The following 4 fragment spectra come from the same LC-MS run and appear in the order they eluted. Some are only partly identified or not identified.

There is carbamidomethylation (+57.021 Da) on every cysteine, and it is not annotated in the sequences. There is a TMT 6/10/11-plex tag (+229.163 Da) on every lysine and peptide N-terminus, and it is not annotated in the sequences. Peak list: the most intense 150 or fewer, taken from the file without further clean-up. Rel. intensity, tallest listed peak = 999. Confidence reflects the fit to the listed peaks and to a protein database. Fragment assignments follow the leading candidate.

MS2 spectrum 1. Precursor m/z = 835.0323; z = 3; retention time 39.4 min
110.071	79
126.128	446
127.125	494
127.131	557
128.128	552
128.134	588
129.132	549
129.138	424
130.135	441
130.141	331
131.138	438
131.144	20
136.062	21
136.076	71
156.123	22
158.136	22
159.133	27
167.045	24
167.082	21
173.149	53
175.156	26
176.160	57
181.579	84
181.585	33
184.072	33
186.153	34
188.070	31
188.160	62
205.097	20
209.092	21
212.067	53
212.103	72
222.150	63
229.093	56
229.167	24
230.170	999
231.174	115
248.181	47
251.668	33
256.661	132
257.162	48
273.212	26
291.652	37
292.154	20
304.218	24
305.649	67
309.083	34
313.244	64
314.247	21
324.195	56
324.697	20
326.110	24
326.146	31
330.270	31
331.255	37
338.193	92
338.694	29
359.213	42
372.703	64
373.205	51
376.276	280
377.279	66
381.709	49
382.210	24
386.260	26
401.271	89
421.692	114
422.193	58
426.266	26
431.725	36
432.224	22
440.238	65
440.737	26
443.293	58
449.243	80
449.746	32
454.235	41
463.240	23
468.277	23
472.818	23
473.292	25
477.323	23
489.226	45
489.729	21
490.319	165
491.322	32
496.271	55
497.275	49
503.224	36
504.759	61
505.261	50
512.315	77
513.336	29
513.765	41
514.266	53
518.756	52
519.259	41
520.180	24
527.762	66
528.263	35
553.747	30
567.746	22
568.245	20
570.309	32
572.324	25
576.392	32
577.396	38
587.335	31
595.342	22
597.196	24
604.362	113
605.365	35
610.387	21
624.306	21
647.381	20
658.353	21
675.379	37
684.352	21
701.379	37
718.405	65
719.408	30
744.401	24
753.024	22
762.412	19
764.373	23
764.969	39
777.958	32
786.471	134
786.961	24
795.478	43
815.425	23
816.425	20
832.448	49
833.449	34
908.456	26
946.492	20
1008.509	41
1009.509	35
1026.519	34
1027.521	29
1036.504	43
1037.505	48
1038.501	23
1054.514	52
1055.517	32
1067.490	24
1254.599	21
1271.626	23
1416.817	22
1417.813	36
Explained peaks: 376.276 y1+, 490.319 y2+, 604.362 y3+, 718.405 y4+, 832.448 y5+, 946.492 y6+, 1271.626 y9+, 443.293 b2+, 222.150 b2++, 305.649 b3++, 473.292 y2-NH3+, 587.335 y3-NH3+, 701.379 y4-NH3+, 815.425 y5-NH3+, 1254.599 y9-NH3+, 426.266 b2-NH3+, 512.315 b3-H3PO4+, 256.661 b3-H3PO4++, 675.379 b4-H3PO4+, 338.193 b4-H3PO4++, 762.412 b5-H3PO4+, 381.709 b5-H3PO4++, 421.692 b5-H2O++, 503.224 b6-H3PO4++, 567.746 b7-H3PO4++, 326.146 internal PNN, 136.076 Imm-Y, 230.170 intact tag, 126.128 reporter ion, 127.125 reporter ion, 127.131 reporter ion, 128.128 reporter ion, 128.134 reporter ion, 129.132 reporter ion, 129.138 reporter ion, 130.135 reporter ion, 130.141 reporter ion, 131.138 reporter ion, 131.144 reporter ion, 231.174 intact tag isotope, 257.162 b3-H3PO4++ isotope, 338.694 b4-H3PO4++ isotope, 377.279 y1+ isotope, 382.210 b5-H3PO4++ isotope, 422.193 b5-H2O++ isotope, 491.322 y2+ isotope, 568.245 b7-H3PO4++ isotope, 605.365 y3+ isotope, 719.408 y4+ isotope, 816.425 y5-NH3+ isotope, 833.449 y5+ isotope
Peptide: GRS[Phospho]YSY[Phospho]EPNNNNNNNK (70%) / GRS[Phospho]YS[Phospho]YEPNNNNNNNK (30%)
Localization is not certain.
Organism: Plasmodium falciparum; Observed mass: 2502.075 Da

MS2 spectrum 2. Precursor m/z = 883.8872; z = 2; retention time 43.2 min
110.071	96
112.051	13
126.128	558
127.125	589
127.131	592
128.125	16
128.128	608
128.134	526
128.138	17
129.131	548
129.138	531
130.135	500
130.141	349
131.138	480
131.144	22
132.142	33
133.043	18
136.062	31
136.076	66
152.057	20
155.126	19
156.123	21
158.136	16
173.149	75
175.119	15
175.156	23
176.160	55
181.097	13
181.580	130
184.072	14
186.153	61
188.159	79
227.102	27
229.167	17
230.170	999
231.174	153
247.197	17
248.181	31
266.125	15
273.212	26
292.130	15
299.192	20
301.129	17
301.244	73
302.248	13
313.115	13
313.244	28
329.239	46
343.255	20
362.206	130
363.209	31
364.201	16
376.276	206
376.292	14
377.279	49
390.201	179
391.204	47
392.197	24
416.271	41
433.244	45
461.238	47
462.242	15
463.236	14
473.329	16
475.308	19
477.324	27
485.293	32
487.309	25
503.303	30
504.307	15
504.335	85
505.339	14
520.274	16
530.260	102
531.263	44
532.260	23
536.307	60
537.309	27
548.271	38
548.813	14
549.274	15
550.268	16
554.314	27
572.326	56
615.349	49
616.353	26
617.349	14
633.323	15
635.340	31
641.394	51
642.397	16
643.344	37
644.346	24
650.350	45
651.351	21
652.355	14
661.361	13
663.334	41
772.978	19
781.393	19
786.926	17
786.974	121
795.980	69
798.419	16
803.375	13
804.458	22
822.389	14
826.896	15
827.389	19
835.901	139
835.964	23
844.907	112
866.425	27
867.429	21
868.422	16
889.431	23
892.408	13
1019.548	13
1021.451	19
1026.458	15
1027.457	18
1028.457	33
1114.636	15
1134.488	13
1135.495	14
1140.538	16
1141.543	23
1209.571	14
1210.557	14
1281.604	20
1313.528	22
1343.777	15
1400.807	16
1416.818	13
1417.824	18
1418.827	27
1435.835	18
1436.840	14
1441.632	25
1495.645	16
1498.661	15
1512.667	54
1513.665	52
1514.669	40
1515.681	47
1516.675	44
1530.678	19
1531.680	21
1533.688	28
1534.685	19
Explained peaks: 376.276 y1+, 536.307 y2+, 650.350 y3+, 866.425 y5+, 1026.458 y6+, 390.201 b1+, 461.238 b2+, 633.323 y3-NH3+, 530.260 b3-H3PO4+, 643.344 b4-H3PO4+, 803.375 b5-H3PO4+, 362.206 a1+, 433.244 a2+, 133.043 Imm-C(cam), 230.170 intact tag, 126.128 reporter ion, 127.125 reporter ion, 127.131 reporter ion, 128.125 reporter ion, 128.128 reporter ion, 128.134 reporter ion, 128.138 reporter ion, 129.131 reporter ion, 129.138 reporter ion, 130.135 reporter ion, 130.141 reporter ion, 131.138 reporter ion, 131.144 reporter ion, 132.142 reporter ion isotope, 231.174 intact tag isotope, 363.209 a1+ isotope, 377.279 y1+ isotope, 391.204 b1+ isotope, 462.242 b2+ isotope, 531.263 b3-H3PO4+ isotope, 537.309 y2+ isotope, 644.346 b4-H3PO4+ isotope, 651.351 y3+ isotope, 652.355 y3+ 2nd isotope, 867.429 y5+ isotope, 1027.457 y6+ isotope
Peptide: CAS[Phospho]ICSENCK (98%)
Organism: Plasmodium falciparum; Observed mass: 1765.760 Da; Order taken from the database: S3-I4, S6-E7

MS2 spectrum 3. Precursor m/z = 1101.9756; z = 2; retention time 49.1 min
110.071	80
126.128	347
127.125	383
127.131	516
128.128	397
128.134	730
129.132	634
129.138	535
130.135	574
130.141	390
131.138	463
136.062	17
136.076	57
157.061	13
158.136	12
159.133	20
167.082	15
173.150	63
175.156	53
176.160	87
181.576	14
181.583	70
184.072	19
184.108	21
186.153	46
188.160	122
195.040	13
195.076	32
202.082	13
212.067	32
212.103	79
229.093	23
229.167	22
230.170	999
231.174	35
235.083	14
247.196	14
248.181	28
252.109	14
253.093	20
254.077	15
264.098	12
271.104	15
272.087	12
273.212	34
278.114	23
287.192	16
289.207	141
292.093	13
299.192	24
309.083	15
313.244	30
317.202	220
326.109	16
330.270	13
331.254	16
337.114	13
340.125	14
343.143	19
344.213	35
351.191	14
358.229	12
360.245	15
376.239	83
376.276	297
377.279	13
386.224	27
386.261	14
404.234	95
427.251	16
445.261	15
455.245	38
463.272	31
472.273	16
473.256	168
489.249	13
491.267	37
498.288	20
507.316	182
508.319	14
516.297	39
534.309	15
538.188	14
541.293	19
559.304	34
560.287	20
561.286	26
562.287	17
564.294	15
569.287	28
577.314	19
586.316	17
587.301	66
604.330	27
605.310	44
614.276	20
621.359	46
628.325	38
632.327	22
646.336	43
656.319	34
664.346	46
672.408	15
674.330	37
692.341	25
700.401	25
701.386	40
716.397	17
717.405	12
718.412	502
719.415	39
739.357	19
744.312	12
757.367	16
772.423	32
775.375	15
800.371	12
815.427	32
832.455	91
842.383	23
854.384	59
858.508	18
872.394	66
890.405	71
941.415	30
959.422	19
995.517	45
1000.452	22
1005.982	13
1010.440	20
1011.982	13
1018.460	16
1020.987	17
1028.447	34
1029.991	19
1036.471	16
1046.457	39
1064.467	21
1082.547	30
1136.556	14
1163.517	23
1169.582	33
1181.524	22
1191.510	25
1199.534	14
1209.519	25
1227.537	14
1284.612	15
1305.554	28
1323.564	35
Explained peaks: 376.276 y1+, 507.316 y2+, 621.359 y3+, 718.412 y4+, 832.455 y5+, 995.517 y6+, 1082.547 y7+, 1169.582 y8+, 1284.612 y9+, 317.202 b1+, 404.234 b2+, 491.267 b3+, 605.310 b4+, 604.330 y3-NH3+, 700.401 y4-H2O+, 701.386 y4-NH3+, 815.427 y5-NH3+, 386.224 b2-H2O+, 473.256 b3-H2O+, 587.301 b4-H2O+, 674.330 b5-H3PO4+, 289.207 a1+, 376.239 a2+, 463.272 a3+, 577.314 a4+, 184.072 internal SN-H2O, 184.108 internal NP-CO, 202.082 internal SN, 212.103 internal NP, 278.114 internal YN, 343.143 internal PNM, 136.076 Imm-Y, 230.170 intact tag, 126.128 reporter ion, 127.125 reporter ion, 127.131 reporter ion, 128.128 reporter ion, 128.134 reporter ion, 129.132 reporter ion, 129.138 reporter ion, 130.135 reporter ion, 130.141 reporter ion, 131.138 reporter ion, 231.174 intact tag isotope, 377.279 y1+ isotope, 508.319 y2+ isotope, 719.415 y4+ isotope
Peptide: SSSNS[Phospho]M[Oxidation]DSSYNPNMK (70%) / SSSNSM[Oxidation]DS[Phospho]SYNPNMK (30%)
Localization is not certain.
Organism: Plasmodium falciparum; Observed mass: 2201.937 Da

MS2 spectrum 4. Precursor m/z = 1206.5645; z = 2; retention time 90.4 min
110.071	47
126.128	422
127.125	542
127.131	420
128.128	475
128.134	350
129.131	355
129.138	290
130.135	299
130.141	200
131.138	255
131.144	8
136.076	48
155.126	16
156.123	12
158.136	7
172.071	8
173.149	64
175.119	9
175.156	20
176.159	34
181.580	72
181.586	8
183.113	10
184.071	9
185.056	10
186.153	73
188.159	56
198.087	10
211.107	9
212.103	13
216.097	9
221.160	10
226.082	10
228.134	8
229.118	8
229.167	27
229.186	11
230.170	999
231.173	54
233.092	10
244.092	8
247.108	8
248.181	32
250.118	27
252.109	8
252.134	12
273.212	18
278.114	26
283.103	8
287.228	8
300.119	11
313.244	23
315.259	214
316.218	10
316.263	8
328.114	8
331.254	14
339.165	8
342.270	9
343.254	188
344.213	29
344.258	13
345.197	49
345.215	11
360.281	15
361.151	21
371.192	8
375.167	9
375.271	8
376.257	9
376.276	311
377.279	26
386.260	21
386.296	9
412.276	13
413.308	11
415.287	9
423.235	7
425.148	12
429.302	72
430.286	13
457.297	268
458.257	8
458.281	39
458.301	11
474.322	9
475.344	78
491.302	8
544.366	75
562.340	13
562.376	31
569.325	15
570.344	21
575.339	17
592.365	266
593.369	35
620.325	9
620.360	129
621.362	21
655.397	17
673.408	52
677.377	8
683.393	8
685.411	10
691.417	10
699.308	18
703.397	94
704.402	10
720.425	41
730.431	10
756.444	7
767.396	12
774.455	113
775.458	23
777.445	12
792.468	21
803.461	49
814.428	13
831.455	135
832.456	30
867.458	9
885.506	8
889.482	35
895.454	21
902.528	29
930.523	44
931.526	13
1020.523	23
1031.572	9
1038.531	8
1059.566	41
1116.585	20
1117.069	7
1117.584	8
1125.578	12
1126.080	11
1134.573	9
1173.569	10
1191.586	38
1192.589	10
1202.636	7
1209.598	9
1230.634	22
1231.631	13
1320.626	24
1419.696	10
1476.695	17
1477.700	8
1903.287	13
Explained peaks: 376.276 y1+, 475.344 y2+, 562.376 y3+, 691.417 y4+, 343.254 b1+, 457.297 b2+, 620.360 b3+, 767.396 b4+, 895.454 b5+, 544.366 y3-H2O+, 673.408 y4-H2O+, 774.455 y5-H3PO4+, 889.482 y6-H3PO4+, 1020.523 y7-H3PO4+, 1134.573 y8-H3PO4+, 1191.586 y9-H3PO4+, 1320.626 y10-H3PO4+, 1419.696 y11-H3PO4+, 703.397 b4-CH4SO+, 831.455 b5-CH4SO+, 930.523 b6-CH4SO+, 1059.566 b7-CH4SO+, 1116.585 b8-CH4SO+, 1230.634 b9-CH4SO+, 1476.695 b11-CH4SO+, 315.259 a1+, 429.302 a2+, 592.365 a3+, 867.458 a5+, 172.071 internal GN, 211.107 internal VE-H2O, 228.134 internal QV, 229.118 internal VE, 250.118 internal NY-CO, 278.114 internal NY, 375.167 internal M[Oxidation]QV, 425.148 internal NYM[Oxidation], 136.076 Imm-Y, 230.170 intact tag, 126.128 reporter ion, 127.125 reporter ion, 127.131 reporter ion, 128.128 reporter ion, 128.134 reporter ion, 129.131 reporter ion, 129.138 reporter ion, 130.135 reporter ion, 130.141 reporter ion, 131.138 reporter ion, 131.144 reporter ion, 231.173 intact tag isotope, 316.263 a1+ isotope, 344.258 b1+ isotope, 377.279 y1+ isotope, 458.301 b2+ isotope, 593.369 a3+ isotope, 621.362 b3+ isotope, 704.402 b4-CH4SO+ isotope, 775.458 y5-H3PO4+ isotope, 832.456 b5-CH4SO+ isotope, 931.526 b6-CH4SO+ isotope, 1117.584 b8-CH4SO+ isotope, 1192.589 y9-H3PO4+ isotope, 1231.631 b9-CH4SO+ isotope, 1477.700 b11-CH4SO+ isotope
Peptide: INYM[Oxidation]QVEGNMDT[Phospho]ESVK (50%) / INYM[Oxidation]QVEGNMDTES[Phospho]VK (50%)
Localization is not certain.
Organism: Plasmodium falciparum; Observed mass: 2411.114 Da

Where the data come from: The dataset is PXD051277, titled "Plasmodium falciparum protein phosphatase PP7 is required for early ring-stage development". The specimen is from Plasmodium falciparum 3D7. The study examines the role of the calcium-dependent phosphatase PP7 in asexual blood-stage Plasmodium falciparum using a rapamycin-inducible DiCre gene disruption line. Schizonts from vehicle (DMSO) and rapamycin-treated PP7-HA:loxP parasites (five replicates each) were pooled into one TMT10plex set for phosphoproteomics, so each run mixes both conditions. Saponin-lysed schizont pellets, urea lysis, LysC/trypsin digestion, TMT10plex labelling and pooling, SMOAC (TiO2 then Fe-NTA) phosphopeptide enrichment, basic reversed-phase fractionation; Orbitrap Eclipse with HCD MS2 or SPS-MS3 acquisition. Sample conditions: strain: 3D7 DiCre PP7-HA:loxP; material: schizonts (saponin-lysed parasite pellet); medium: RPMI 1640 with Albumax II in human erythrocytes; extract: SMOAC phosphopeptide enrichment, basic reversed-phase fractionation; tmt channels: vehicle (DMSO) vs rapamycin-induced PP7 disruption, 5 each; fraction: fraction 4. Peptides were produced with trypsin as the protease. Peptides were fragmented with HCD and the spectra were recorded on Orbitrap Eclipse.